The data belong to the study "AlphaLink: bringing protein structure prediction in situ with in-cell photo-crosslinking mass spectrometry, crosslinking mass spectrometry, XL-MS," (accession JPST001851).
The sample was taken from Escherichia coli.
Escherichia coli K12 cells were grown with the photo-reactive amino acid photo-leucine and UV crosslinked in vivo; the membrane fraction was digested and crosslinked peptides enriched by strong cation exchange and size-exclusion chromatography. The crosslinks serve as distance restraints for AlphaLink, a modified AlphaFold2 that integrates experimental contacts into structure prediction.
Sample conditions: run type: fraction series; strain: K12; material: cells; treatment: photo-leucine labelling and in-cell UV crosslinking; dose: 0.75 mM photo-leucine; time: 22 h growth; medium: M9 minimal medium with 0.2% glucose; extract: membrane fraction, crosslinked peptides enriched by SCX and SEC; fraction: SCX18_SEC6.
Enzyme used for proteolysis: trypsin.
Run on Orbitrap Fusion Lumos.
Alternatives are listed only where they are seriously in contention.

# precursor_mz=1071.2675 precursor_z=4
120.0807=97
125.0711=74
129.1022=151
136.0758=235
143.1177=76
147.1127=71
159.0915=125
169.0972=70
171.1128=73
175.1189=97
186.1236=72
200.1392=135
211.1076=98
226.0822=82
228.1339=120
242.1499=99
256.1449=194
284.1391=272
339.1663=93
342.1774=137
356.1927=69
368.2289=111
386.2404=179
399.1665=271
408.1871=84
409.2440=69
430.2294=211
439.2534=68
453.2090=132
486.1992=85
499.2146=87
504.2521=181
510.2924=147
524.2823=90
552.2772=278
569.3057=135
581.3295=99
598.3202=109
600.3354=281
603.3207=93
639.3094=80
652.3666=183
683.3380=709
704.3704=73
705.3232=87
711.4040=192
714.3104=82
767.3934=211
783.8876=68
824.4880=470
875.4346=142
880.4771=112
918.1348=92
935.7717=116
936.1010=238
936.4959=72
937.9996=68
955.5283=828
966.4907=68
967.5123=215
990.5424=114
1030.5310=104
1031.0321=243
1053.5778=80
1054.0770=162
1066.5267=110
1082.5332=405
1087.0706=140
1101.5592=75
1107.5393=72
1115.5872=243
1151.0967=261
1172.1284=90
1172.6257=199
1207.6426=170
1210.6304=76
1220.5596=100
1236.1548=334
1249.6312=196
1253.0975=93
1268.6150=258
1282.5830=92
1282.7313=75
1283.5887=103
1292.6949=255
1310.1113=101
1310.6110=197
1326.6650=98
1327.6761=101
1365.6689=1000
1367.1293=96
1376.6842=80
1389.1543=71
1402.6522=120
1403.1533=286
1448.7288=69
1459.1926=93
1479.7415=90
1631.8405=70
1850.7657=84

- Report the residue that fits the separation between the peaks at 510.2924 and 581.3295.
  The separation is 71.0371, consistent with alanine (A) at residue mass 71.0371.

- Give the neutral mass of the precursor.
  Mass (neutral) 4281.041 Da, computed as (m/z − 1.00728) × 4.

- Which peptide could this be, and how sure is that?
  KGVTPDIIMPTGNEETETGEKFEDNALPWDSIDAATYVK 0.99

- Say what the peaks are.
  120.0807 [Imm-F]; 129.1022 [y1-H2O]; 136.0758 [Imm-Y]; 147.1127 [y1]; 159.0915 [Imm-W]; 169.0972 [b2-NH3]; 186.1236 [b2]; 242.1499 [b5²⁺]; 256.1449 [int PW-CO]; 284.1391 [int PW]; 368.2289 [b4-H2O]; 386.2404 [b4]; 399.1665 [int PWD]; 409.2440 [y3]; 439.2534 [int PDII]; 486.1992 [int PWDS]; 499.2146 [int PTGNE]; 510.2924 [y4]; 581.3295 [y5]; 598.3202 [b6]; 652.3666 [y6]; 683.3380 [y12²⁺]; 711.4040 [b7]; 714.3104 [int PWDSID]; 767.3934 [y7]; 824.4880 [b8]; 880.4771 [y8]; 955.5283 [b9]; 967.5123 [y9]; 1082.5332 [y10]; 1268.6150 [y11]; 1310.1113 [b24²⁺]; 1310.6110 [b24²⁺ isotope]; 1365.6689 [y12]; 1367.1293 [b25²⁺]; 1402.6522 [b26²⁺]; 1403.1533 [b26²⁺ isotope]; 1459.1926 [b27²⁺]

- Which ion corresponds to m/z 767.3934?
  Assignment for m/z 767.3934: y7, i.e. the last 7 residues (DAATYVK), charge 1+.